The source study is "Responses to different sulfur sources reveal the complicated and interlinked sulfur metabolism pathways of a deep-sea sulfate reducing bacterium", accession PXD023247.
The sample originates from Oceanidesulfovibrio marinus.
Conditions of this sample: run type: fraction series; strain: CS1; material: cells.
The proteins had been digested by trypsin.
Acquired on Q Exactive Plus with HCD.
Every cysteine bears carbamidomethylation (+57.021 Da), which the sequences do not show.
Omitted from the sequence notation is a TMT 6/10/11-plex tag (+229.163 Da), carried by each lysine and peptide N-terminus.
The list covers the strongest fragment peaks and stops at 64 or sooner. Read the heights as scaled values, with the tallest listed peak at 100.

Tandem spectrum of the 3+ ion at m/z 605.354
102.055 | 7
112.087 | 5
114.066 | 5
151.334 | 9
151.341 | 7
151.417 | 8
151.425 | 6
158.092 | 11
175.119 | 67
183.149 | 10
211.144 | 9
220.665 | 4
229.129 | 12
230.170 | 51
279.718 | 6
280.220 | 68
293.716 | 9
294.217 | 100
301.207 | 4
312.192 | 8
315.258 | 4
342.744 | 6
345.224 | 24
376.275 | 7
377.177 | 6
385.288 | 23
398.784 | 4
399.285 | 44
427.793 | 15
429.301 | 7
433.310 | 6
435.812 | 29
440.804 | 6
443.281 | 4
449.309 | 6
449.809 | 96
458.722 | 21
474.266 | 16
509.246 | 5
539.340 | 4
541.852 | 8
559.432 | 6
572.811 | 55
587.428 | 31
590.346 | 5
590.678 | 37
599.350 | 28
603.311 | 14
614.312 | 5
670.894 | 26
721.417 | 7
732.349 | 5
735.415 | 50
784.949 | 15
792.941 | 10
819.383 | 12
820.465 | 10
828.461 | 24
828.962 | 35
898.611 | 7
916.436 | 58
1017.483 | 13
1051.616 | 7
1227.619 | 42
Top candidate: KPLTPSEEEVAR
Conf.: secure
Matched intensity: 66%
Bond coverage: 11 of 11
From protein: Ribosomal RNA small subunit methyltransferase H (rsmH, A0ABX6NKR9)
Protein's organism: Oceanidesulfovibrio marinus
Residues whose order the peaks leave open: none
Assignments:
  294.22 b1^2
  449.81 b4^2
  175.12 y1
  916.44 y8
  230.17 intact tag
  735.42 b9^2
  399.29 b3^2
  1227.62 y11
  587.43 b1
  599.35 parent-H2O^3
  670.89 b8^2
  345.22 y3
  458.72 y8^2
  474.27 y4
  784.95 b10^2
  603.31 y5
  1017.48 y9
  819.38 y7
  229.13 y2-NH3
  158.09 y1-NH3
  820.47 b11^2
  183.15 internal-PL-CO
  211.14 internal-PL
  541.85 b6^2
  312.19 internal-PLT
  102.06 imm. E
  898.61 b4
  440.80 b4-H2O^2
  342.74 b2^2
  559.43 a1
  732.35 y6
  614.31 y11^2
  112.09 imm. R-NH3
  509.25 y9^2